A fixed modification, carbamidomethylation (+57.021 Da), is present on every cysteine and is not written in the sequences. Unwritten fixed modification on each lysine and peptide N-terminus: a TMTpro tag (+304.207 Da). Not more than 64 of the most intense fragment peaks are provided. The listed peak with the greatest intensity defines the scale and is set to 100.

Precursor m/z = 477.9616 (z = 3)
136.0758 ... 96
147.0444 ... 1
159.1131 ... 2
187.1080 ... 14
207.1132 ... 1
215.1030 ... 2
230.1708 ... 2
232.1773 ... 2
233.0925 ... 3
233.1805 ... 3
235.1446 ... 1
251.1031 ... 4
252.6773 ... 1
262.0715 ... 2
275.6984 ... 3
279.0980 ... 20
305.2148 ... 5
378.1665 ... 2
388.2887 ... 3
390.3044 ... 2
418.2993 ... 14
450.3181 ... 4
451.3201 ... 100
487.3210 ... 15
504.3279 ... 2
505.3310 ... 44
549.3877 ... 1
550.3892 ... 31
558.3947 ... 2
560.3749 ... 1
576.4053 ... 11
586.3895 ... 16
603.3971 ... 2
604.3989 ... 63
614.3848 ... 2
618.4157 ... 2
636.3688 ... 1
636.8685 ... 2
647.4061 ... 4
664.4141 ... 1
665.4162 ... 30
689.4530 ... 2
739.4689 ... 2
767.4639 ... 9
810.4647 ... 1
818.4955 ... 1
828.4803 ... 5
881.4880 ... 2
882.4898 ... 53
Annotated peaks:
| m/z | ion |
|---|---|
| 451.3201 | y1 +K |
| 550.3892 | y2 +V |
| 275.6984 | y2^2 |
| 665.4162 | y3 +D |
| 828.4803 | y4 +Y |
| 418.2993 | b1 +L |
| 505.3310 | b2 +S |
| 604.3989 | b3 +V |
| 767.4639 | b4 +Y |
| 882.4898 | b5 +D |
| 647.4061 | y3-H2O |
| 810.4647 | y4-H2O |
| 487.3210 | b2-H2O |
| 586.3895 | b3-H2O |
| 390.3044 | a1 |
| 576.4053 | a3 |
| 739.4689 | a4 |
| 159.1131 | int SV-CO |
| 187.1080 | int SV |
| 215.1030 | int DV |
| 251.1031 | int YD-CO |
| 279.0980 | int YD |
| 378.1665 | int VYD |
| 136.0758 | imm(Y) |
| 305.2148 | whole tag |
Top candidate: LSVYDVK
ID confidence: probable, 95%
Competing matches: n/a
Mods: only the fixed ones; Molecular formula: C54[13C]14H112N10[15N]4O18; Precursor mass error: -0.0 ppm; Share of listed intensity explained: 93%; Cleavages seen: 6 of 6; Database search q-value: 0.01; From protein: Inositol polyphosphate-4-phosphatase type I A (Inpp4a, Q9EPW0); Location: 117-123; Observed mass: 1430.863 Da; Order taken from the database: none

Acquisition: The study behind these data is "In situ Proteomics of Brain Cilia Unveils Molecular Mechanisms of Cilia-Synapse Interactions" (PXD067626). Organism: Mus musculus. Recorded for this sample: extract: streptavidin-enriched biotinylated proteins; fraction: fraction 7. enzyme=trypsin. Fragmentation type: HCD.